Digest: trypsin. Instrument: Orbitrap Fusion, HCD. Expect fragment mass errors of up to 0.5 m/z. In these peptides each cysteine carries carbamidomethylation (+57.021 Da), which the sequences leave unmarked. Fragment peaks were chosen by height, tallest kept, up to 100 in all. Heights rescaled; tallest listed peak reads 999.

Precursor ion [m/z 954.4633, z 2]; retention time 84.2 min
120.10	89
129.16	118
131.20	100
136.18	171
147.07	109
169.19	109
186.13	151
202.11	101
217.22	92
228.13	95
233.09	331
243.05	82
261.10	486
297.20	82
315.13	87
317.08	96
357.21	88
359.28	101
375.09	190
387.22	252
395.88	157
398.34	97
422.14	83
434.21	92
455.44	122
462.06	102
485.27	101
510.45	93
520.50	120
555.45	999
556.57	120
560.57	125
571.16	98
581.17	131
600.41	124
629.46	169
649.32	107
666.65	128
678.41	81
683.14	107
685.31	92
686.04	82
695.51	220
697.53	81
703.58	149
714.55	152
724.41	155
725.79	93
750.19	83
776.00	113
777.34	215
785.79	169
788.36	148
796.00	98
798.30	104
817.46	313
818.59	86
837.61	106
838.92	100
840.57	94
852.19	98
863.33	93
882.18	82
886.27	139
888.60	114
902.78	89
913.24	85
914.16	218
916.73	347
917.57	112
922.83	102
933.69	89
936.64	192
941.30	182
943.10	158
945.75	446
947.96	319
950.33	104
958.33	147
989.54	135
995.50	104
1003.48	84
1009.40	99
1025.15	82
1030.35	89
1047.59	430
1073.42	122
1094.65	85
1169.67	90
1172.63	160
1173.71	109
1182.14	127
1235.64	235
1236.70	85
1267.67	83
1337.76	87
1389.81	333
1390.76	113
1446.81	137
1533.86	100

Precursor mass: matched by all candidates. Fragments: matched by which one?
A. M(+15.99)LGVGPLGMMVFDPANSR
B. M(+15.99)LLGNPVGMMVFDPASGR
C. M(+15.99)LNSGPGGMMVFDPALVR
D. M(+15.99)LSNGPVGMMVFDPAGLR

The peptide is M(+15.99)LNSGPGGMMVFDPALVR (C). In terms of matched b and y ions, the counts are 5 for A, 3 for B, 13 for C and 5 for D.

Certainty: 0.99
Annotated peaks: a(2) (233.09) | b(2)-H2O (243.05) | b(2) (261.10) | b(3)-H2O (357.21) | b(3) (375.09) | y(3) (387.22) | a(4) (434.21) | b(4) (462.06) | y(5) (555.45) | y(5) isotope (556.57) | y(13)^2+ (695.51) | y(7) (817.46) | y(7) isotope (818.59) | y(8) (916.73) | y(8) isotope (917.57) | p-H2O^2+ (945.75) | y(9) (1047.59) | b(11)-H2O (1073.42) | y(11) (1235.64) | y(11) isotope (1236.70) | y(13) (1389.81) | y(13) isotope (1390.76) | y(14) (1446.81) | y(15) (1533.86)